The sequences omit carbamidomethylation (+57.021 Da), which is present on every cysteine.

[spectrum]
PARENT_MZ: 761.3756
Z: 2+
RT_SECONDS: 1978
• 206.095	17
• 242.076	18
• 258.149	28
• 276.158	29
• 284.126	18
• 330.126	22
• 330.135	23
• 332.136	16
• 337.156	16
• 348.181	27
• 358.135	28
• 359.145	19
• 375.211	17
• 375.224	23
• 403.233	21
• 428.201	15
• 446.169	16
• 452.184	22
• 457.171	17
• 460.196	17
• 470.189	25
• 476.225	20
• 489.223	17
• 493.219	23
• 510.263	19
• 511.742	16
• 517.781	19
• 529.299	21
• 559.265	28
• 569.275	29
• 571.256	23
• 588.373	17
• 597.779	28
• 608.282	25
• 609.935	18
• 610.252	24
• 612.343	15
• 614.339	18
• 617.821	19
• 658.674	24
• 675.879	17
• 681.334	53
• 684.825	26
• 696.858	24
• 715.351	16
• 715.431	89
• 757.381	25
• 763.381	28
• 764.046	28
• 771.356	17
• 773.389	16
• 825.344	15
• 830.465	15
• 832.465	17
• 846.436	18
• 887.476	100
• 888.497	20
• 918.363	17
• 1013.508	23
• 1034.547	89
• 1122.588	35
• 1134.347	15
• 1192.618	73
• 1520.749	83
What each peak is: y2 (276.158); y3 (375.224); y7 (715.431); y8 (830.465); y9 (887.476); y10 (1034.547); y10++ (517.781); y12 (1192.618); y14++ (696.858); b3 (330.126); y2-H2O (258.149); b5-H2O (470.189)
Peptide: EAEASFGDGAVLVEK
Estimated confidence: firm, 99%
Could also be: nothing close
Modified residues: none; Chemical formula: C66H104N16O25; Mass error: +0.5 ppm; Share of listed intensity explained: 32%; Cleavages seen: 8 of 14; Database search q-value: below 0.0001; Source protein: Biotin carboxylase (BruAb1_0018, Q57FZ4); Location: 205-219; Protein's organism: Brucella abortus; Precursor neutral mass: 1520.737 Da; Residues whose order the peaks leave open: A2-E3, A4-S5, G9-L12, E14-K15

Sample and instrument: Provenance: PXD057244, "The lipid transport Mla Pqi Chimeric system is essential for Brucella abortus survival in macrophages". Origin (species): Brucella abortus. The sample: material: cell lysate; extract: Strep-tag affinity pull-down of MpcA (MagStrep XT beads). The digestion used trypsin. The mass spectrometer used for acquisition was timsTOF Pro.